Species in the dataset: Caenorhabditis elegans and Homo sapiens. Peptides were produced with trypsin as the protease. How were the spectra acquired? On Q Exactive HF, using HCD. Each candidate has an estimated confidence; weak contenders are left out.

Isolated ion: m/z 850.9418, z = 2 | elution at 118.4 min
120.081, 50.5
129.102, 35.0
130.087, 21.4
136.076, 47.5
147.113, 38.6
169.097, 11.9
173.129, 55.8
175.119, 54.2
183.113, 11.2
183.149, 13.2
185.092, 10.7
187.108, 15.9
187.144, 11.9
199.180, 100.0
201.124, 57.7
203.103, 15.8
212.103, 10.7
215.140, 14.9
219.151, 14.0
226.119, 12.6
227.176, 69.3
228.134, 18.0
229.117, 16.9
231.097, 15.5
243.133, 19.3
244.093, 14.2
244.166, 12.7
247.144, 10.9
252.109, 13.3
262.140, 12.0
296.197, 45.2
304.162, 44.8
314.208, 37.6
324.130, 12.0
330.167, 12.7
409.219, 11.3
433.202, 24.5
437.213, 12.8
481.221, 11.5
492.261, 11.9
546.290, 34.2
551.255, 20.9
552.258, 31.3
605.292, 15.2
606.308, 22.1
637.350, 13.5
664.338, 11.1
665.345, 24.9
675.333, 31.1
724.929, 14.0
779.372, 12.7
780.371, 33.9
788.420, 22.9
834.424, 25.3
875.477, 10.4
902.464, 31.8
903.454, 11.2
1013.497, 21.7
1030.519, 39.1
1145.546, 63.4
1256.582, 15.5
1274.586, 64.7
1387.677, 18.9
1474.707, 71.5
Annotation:
m/z 199.180: a2
m/z 1474.707: y12
m/z 227.176: b2
m/z 1274.586: y10
m/z 1145.546: y9
m/z 201.124: int(LS)
m/z 173.129: int(LS-28)
m/z 175.119: y1
m/z 296.197: b3-18
m/z 304.162: y2
m/z 1030.519: y8
m/z 314.208: b3
m/z 546.290: y4
m/z 902.464: y7
m/z 675.333: y5
m/z 433.202: y3
m/z 788.420: y6
m/z 1013.497: y8-17
m/z 243.133: int(LE)
m/z 1387.677: y11
m/z 228.134: int(NL)
m/z 1256.582: y10-18
m/z 215.140: int(LE-28)
m/z 244.093: int(DQ)
m/z 330.167: int(SLE)
m/z 183.113: int(LS-18)
Possible sequences:
#1 ILSLEDQNLELEER (confidence 0.99)
Modifications: none; Chemical formula: C72H121N19O28; Calculated monoisotopic mass: 1699.8628 Da; Intensity explained: 59%; Cleavages seen: 12 of 13; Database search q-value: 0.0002; Protein: Kinesin motor domain-containing protein (CELE_T28C6.7, X5M5W2); Protein positions: 1712-1725; Order not shown by the fragments: none